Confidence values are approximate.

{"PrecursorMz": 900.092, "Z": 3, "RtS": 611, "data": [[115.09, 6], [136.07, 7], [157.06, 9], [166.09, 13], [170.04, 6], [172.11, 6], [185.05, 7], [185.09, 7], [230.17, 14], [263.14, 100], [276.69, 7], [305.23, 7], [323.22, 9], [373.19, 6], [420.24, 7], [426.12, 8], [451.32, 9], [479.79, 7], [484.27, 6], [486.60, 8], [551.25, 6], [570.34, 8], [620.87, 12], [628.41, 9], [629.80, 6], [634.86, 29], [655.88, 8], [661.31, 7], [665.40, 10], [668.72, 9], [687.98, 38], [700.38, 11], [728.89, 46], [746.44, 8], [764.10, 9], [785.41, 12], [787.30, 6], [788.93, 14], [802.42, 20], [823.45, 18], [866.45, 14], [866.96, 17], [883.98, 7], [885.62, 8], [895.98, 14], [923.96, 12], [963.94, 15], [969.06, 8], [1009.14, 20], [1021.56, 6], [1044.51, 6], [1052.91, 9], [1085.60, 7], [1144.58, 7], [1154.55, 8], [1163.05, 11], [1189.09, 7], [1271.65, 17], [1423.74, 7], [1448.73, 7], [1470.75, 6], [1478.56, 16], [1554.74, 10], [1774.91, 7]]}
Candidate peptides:
1) (tmtpro)-C(cam)K(tmtpro)LEEMGFQDSDGDSQPF - 99%
Modified residues: a TMTpro tag on the N-terminus, carbamidomethylation on C1 and a TMTpro tag on K2
Formula: C103[13C]14H178N24[15N]4O40S2
Calculated mass: 2697.2548 Da
Share of listed intensity explained: 37%
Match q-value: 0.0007
Matched peaks: 166.09 y1, 263.14 y2, 373.19 y3-H2O, 570.34 b4++, 634.86 b5++, 700.38 b6++, 728.89 b7++, 802.42 b8++, 866.45 b9++, 866.96 b9++ 13C, 923.96 b10++, 1044.51 b13-H2O++, 1154.55 b15++

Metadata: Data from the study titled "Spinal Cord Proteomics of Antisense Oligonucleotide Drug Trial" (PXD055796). Source organism: Homo sapiens. The protease used was trypsin. The instrument in this experiment was Orbitrap Astral; ions were fragmented by HCD.